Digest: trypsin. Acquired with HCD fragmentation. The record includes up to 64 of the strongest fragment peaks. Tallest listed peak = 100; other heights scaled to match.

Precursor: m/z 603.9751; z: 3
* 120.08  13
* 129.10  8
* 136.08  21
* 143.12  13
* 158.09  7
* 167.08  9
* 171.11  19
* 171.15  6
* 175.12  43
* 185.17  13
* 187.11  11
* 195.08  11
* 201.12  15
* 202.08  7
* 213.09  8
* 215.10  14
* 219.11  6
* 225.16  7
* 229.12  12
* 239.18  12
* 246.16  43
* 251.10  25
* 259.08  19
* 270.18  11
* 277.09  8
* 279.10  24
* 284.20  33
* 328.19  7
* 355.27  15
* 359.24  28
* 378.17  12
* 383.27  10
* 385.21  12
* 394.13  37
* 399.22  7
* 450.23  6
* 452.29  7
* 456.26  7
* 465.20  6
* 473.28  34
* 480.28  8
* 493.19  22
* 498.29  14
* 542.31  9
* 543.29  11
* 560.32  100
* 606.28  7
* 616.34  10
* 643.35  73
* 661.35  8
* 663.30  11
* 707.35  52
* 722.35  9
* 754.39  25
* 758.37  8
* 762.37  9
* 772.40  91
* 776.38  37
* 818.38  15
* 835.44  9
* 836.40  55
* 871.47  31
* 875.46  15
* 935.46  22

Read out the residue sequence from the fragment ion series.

Precursor record: m/z 603.9751 | charge 3+ | neutral mass 1808.903 Da.

In the y series, reading runs from the C-terminus and begins at water plus a proton (19.018):
y1 175.12: +156.10 = R
y2 246.16: +71.04 = A
y3 359.24: +113.08 = L/I
y4 473.28: +114.04 = N
y5 560.32: +87.04 = S
y6 707.35: +147.03 = M(+15.99)
y7 836.40: +129.05 = E
y8 935.46: +99.06 = V
End of the y ladder to MH+: 874.45 = a gap (residues unknown)

The b series is read from the N-terminus and starts from a proton (1.007):
b2 171.11: +170.10 = tentatively A + V, or G + L/I, order unknown
b3 284.20: +113.09 = L/I
b4 383.27: +99.07 = V
b5 498.29: +115.02 = D
b6 661.35: +163.06 = Y
b7 776.38: +115.03 = D
b8 875.46: +99.08 = V

Together the steps give (170.10 Da)LVDYDVVEM(ox)SNLAR, with each open stretch written as its mass. L stands for leucine or isoleucine, which have the same mass.

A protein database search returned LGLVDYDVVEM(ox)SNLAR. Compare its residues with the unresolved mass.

LG accounts for the 170.10 gap (calc. 170.106).
Peptide mass: 1808.898 Da (calculated).

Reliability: secure, 99%
What each peak is: {"Imm-Y": 136.08, "a2": 143.12, "y1-NH3": 158.09, "b2": 171.11, "y1": 175.12, "VD-CO internal": 187.11, "SN internal": 202.08, "VD internal": 215.10, "y2": 246.16, "DY-CO internal": 251.10, "EM(ox)-H2O internal": 259.08, "GLV internal": 270.18, "EM(ox) internal": 277.09, "DY internal": 279.10, "b3": 284.20, "LVD internal": 328.19, "a4": 355.27, "y3": 359.24, "VDY internal": 378.17, "b4": 383.27, "GLVD internal": 385.21, "DYD internal": 394.13, "y4-NH3": 456.26, "y4": 473.28, "b5-H2O": 480.28, "VDYD internal": 493.19, "b5": 498.29, "y5-H2O": 542.31, "y5-NH3": 543.29, "y5": 560.32, "y6-CH4SO": 643.35, "b6": 661.35, "y6": 707.35, "b7-H2O": 758.37, "y7-CH4SO": 772.40, "b7": 776.38, "y7-H2O": 818.38, "y7": 836.40, "y8-CH4SO": 871.47, "b8": 875.46, "y8": 935.46}